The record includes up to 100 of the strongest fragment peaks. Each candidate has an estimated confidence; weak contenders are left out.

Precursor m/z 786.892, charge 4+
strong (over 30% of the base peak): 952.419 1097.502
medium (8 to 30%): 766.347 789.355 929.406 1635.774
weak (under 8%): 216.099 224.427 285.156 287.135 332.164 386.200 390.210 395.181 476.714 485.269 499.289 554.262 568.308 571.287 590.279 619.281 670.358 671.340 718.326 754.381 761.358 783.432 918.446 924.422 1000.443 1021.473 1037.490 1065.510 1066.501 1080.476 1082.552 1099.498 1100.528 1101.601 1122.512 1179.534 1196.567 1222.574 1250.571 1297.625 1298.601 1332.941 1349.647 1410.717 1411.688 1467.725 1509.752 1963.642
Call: MRETAEAYLGGAVTNAVITVPAYFNDSQR, probability 0.99
Mods: none
Theoretical neutral mass: 3143.5346 Da
Intensity explained: 86%
Bonds covered: 18 of 28
Species: Verticillium dahliae
Marked peaks:
ion	m/z
internal-TN	216.099
internal-NAV	285.156
internal-TNA	287.135
internal-AVTN	386.200
y3	390.210
b7++	395.181
b8++	476.714
b11++	590.279
y5	619.281
b6	718.326
a7	761.358
y6	766.347
b7	789.355
a8	924.422
y7	929.406
b8	952.419
y8	1000.443
b9	1065.510
y9-NH3	1080.476
y9	1097.502
b10	1122.512
b11	1179.534
y10	1196.567
b12	1250.571
y11	1297.625
b13	1349.647
y12	1410.717
y13	1509.752
b16	1635.774

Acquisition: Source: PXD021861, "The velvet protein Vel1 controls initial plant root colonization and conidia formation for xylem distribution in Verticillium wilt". The biological material was derived from Verticillium dahliae JR2. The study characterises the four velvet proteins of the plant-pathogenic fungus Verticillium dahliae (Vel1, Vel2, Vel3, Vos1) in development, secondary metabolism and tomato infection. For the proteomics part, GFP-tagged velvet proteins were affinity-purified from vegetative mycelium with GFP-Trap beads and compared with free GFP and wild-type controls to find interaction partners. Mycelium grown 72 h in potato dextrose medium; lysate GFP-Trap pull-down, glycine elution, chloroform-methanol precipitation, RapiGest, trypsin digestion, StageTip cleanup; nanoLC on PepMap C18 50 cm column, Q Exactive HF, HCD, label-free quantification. The sample: strain: JR2; material: mycelium; medium: potato dextrose medium; time: 72 h growth; extract: GFP-Trap affinity pull-down. Digest: trypsin. Data acquired on Q Exactive HF. The peak lists were processed by MaxQuant, which moves fragments of known charge to their 1+ m/z.